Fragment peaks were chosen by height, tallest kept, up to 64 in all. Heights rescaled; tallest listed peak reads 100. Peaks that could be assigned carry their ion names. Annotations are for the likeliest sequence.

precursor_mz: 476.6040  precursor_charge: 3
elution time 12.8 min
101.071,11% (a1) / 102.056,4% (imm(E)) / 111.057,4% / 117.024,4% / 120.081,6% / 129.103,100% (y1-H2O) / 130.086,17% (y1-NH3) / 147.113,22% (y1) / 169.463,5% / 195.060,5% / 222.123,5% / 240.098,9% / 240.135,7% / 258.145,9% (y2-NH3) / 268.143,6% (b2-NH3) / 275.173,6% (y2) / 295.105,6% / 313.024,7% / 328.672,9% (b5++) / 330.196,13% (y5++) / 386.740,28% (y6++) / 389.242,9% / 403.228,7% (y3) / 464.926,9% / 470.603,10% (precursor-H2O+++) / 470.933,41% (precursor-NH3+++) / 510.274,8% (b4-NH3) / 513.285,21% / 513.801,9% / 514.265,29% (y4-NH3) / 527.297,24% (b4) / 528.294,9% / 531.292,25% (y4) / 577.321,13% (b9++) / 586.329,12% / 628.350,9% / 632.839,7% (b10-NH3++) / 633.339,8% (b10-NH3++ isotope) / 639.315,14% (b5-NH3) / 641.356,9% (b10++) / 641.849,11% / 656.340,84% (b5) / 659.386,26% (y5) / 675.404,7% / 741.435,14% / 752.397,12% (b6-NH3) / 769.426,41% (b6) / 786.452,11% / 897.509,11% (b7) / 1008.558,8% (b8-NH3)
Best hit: QRLEELKQQQK
Probability: 99%
Molecular formula: C60H106N20O20
Theoretical neutral mass: 1426.7892 Da
Precursor error: +0.7 ppm
Intensity explained: 77%
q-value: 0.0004
Protein: Guanine nucleotide-binding protein-like 3 (GNL3, Q9BVP2)
Location: 69-79
Species: Homo sapiens
Neutral mass: 1426.790 Da

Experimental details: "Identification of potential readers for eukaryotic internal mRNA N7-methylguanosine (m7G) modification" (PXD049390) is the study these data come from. The origin of the sample is Homo sapiens. Streptavidin bead pull-downs eluted in LDS buffer, short SDS-PAGE cut into 10 bands, in-gel trypsin digestion; nanoLC-MS/MS (NanoAcquity, Luna C18) on Orbitrap Fusion Lumos, data-dependent acquisition. Recorded for this sample: strain: HepG2; material: cell lysate; extract: biotinylated RNA probe streptavidin pull-down; fraction: gel band 04. Enzymatic digestion was performed using trypsin. What were the spectra measured on? Orbitrap Fusion Lumos.